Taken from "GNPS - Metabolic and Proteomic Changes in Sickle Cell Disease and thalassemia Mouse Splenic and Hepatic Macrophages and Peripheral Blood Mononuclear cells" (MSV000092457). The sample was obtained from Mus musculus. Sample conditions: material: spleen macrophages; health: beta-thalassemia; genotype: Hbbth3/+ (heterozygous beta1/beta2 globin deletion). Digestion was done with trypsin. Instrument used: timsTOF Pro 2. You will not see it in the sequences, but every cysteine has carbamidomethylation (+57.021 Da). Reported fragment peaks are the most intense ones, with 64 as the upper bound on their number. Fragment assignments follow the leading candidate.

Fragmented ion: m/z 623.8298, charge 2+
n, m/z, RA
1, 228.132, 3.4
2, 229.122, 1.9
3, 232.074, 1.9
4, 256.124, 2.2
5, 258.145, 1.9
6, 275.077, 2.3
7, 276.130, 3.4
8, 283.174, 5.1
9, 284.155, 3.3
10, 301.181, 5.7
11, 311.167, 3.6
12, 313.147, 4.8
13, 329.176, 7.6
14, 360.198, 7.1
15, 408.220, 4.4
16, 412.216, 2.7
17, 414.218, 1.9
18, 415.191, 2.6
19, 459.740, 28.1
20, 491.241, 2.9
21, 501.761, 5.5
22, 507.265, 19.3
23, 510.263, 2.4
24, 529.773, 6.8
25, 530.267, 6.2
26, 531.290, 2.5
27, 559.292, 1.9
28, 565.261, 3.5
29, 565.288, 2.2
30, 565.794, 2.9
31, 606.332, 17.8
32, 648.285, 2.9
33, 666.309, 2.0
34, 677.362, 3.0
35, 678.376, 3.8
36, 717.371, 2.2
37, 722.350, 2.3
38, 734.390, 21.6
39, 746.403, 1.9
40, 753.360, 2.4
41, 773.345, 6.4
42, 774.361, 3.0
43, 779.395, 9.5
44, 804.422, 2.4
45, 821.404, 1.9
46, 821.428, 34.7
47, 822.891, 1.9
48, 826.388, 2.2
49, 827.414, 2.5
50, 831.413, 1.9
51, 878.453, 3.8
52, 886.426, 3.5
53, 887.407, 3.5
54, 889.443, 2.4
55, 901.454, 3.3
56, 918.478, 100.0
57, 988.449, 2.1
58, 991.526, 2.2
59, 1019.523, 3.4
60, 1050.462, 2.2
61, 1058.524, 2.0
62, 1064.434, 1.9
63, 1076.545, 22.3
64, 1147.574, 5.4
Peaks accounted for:
228.132: b3
311.167: b4-H2O
313.147: internal PSGA
329.176: b4
360.198: y3
408.220: b5-H2O
412.216: internal PSGAV
459.740: y9++
501.761: y10-NH3++
507.265: y4
510.263: y10++
529.773: y11-H2O++
530.267: y11-NH3++
565.288: y12-H2O++
565.794: y12-H2O++ 13C
606.332: y5
677.362: y6
717.371: y7-NH3
734.390: y7
821.428: y8
901.454: y9-NH3
918.478: y9
1019.523: y10
1058.524: y11-H2O
1076.545: y11
1147.574: y12
Top candidate: VAGTPSGAVFGQR
Estimated confidence: very strong
Modified residues: none
Formula: C54H87N17O17
Calculated mass: 1245.6466 Da
Explained intensity: 74%
Cleavages seen: 10 of 12
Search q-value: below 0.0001
Protein match: Rho GTPase-activating protein 25 (Arhgap25, Q8BYW1)
Protein positions: 149-161
Measured neutral mass: 1245.645 Da
Residues the ladder does not order: G11-R13